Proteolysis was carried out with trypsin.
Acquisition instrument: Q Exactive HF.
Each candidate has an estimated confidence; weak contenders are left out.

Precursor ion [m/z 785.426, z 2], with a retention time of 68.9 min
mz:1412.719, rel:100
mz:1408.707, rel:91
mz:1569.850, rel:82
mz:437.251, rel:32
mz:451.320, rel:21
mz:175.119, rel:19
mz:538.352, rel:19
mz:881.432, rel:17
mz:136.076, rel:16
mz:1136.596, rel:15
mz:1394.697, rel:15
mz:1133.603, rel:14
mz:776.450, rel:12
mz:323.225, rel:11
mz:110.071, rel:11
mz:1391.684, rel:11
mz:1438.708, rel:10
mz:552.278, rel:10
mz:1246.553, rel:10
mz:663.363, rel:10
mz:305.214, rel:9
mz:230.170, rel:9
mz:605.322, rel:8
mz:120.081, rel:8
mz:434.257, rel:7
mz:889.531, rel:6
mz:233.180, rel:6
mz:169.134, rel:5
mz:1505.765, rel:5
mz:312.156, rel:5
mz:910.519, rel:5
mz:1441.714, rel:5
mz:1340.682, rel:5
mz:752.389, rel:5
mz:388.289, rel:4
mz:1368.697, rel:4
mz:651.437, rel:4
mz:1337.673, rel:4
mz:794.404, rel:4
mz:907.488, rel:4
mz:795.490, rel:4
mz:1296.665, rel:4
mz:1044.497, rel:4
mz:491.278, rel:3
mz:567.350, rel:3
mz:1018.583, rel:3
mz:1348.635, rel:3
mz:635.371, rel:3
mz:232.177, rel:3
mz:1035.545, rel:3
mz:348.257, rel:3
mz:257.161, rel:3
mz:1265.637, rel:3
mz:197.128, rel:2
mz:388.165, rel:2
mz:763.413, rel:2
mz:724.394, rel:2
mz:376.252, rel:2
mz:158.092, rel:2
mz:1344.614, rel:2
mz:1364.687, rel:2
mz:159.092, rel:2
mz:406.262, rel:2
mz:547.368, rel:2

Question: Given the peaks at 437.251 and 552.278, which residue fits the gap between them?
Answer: Taking the difference yields 115.027, in agreement with aspartate (D), residue mass 115.027.

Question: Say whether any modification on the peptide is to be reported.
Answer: Reportable modification: yes; a TMTpro tag on the N-terminus.

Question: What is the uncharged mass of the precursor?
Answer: 1568.837 Da, found by subtracting 1.00728 from the m/z and multiplying the difference by 2.

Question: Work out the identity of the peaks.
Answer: {"175.119": "y1 +R", "437.251": "y3 +YV", "552.278": "y4 +D", "794.404": "y6 +LE", "907.488": "y7 +L", "1035.545": "y8 +Q", "1136.596": "y9 +T", "434.257": "b1 +(tmtpro)-E", "663.363": "b3 +TQ", "776.450": "b4 +L", "889.531": "b5 +L", "1018.583": "b6 +E", "1133.603": "b7 +D", "1296.665": "b8 +Y", "158.092": "y1-17", "257.161": "y2-17", "406.262": "a1", "635.371": "a3", "1569.850": "parent", "136.076": "immonium Y", "305.214": "cleaved tag"}

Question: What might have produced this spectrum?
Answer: (tmtpro)-ETQLLEDYVR [almost certain]
Another precursor seems to contribute: (tmtpro)-ADNFEYSDPVDGSISK(tmtpro) (3+), giving y1 451.320, b2 491.278, y2 538.352, b3 605.322, y3 651.437, b4 752.389, y5 795.490, b5 881.432, y6 910.519, b6 1044.497, b8 1246.553